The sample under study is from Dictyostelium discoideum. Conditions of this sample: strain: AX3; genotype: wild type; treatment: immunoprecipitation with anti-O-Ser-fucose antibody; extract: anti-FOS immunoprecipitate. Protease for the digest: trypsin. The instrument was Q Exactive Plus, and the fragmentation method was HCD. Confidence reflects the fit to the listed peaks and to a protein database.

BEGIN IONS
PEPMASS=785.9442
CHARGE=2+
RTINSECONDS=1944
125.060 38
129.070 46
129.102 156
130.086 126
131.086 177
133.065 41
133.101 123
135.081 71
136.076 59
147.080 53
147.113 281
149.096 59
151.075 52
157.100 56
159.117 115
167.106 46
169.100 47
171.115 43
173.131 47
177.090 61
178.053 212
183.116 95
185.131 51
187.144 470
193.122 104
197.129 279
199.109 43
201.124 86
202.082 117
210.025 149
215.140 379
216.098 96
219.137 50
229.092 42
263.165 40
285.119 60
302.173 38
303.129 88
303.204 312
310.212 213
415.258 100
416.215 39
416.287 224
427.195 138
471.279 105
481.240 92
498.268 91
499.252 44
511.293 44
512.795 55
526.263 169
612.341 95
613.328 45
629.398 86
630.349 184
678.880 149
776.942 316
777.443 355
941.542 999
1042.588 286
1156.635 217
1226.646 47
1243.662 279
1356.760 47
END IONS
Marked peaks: y1 +K at 147.11, y3 +GV at 303.20, y4 +I at 416.29, y6 +NV at 629.40, y9 +PTN at 941.54, y9++ at 471.28, y10 +T at 1042.59, y11 +N at 1156.64, y12 +S at 1243.66, y13 +I at 1356.76, y13++ at 678.88, b2 +IT at 215.14, b4 +IS at 415.26, b6 +NT at 630.35, y1-H2O at 129.10, y1-NH3 at 130.09, y10-H2O++ at 512.80, y12-NH3 at 1226.65, b2-H2O at 197.13, b3-H2O at 310.21, b5-H2O at 511.29, b6-H2O at 612.34, b6-NH3 at 613.33, a2 at 187.14, p-H2O++ at 776.94, p-NH3++ at 777.44, TP internal at 199.11, IS internal at 201.12, SN internal at 202.08, NT internal at 216.10, NN internal at 229.09, SNT-H2O internal at 285.12, TIS internal at 302.17, SNT internal at 303.13, TISN internal at 416.22, PTNN internal at 427.20, PTNNV internal at 526.26
Peptide matches:
1. ITISNTPTNNVIGVK (near certain)
Modified residues: none
Theoretical neutral mass: 1569.8726 Da
Mass error: +0.8 ppm
Intensity explained: 77%
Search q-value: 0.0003
Protein match: Small heat shock protein hspL (hspL, Q55GH8)
Protein positions: 109-123
Taxon: Dictyostelium discoideum